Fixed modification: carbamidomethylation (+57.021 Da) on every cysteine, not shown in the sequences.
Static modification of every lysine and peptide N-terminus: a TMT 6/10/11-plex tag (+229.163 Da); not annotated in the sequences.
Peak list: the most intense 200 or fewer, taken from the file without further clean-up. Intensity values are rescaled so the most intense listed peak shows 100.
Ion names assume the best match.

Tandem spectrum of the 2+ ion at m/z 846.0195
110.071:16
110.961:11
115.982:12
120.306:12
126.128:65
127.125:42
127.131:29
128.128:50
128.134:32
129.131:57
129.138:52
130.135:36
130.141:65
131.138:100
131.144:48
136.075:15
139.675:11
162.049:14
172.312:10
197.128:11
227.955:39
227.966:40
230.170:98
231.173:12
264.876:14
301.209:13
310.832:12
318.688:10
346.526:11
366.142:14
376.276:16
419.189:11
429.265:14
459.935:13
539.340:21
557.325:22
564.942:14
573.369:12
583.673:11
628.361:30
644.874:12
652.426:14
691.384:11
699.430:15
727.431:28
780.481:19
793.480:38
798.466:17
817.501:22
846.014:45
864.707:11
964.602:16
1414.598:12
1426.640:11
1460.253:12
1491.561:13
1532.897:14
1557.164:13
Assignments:
126.13  reporter ion
127.13  reporter ion
127.13  reporter ion
128.13  reporter ion
128.13  reporter ion
129.13  reporter ion
129.14  reporter ion
130.14  reporter ion
130.14  reporter ion
131.14  reporter ion
131.14  reporter ion
136.08  Imm-Y
230.17  intact tag
231.17  intact tag M+1
301.21  b1
376.28  y1
429.27  b2
539.34  y2
557.33  b3
628.36  b4
652.43  y3
699.43  a5
727.43  b5
780.48  y4
798.47  b6
846.01  parent^2
964.60  y6
Proposed peptide: AQQAVALQLYK (99%)
Modifications: only the fixed ones
Formula: C72[13C]8H133N17[15N]2O20
Precursor error: +3.6 ppm
Intensity explained: 68%
Bond coverage: 10 of 10
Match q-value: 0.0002
From protein: Phagocyte signaling-impaired protein (psidin, Q9VDQ7)
Species: Drosophila melanogaster
Order not shown by the fragments: none

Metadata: Sample origin: Drosophila melanogaster. Enzymatic digestion was performed using trypsin. Instrument: Orbitrap Fusion (fragmentation by HCD).